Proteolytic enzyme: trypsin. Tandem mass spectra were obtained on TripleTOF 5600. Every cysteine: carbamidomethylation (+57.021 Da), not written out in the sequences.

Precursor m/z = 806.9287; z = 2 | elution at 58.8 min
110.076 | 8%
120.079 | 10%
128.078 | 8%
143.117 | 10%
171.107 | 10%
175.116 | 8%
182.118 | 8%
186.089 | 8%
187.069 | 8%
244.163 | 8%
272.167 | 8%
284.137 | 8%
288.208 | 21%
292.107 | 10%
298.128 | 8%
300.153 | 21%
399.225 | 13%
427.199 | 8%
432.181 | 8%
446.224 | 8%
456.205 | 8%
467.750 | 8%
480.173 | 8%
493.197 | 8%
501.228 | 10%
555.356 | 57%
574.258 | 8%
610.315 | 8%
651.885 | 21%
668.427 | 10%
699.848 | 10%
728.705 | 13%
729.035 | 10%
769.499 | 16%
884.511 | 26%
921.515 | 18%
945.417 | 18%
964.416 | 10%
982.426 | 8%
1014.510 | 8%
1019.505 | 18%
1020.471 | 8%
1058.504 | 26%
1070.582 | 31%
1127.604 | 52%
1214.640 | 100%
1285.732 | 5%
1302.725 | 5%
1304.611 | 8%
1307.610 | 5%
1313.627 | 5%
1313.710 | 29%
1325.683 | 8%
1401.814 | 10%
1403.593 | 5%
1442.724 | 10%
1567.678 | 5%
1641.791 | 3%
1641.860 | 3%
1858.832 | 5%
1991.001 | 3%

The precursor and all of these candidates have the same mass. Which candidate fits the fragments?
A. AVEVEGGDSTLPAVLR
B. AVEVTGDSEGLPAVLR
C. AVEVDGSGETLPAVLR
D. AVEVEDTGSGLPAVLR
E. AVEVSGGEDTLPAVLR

E (AVEVSGGEDTLPAVLR).

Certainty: confident
Fragment annotation: a(2) (143.117) | y(1) (175.116) | y(2) (288.208) | b(3) (300.153) | b(4) (399.225) | y(5) (555.356) | y(7) (769.499) | y(8) (884.511) | b(10) (945.417) | b(11) (1058.504) | y(10) (1070.582) | y(11) (1127.604) | y(12) (1214.640) | y(13) (1313.710) | b(14) (1325.683) | y(14) (1442.724)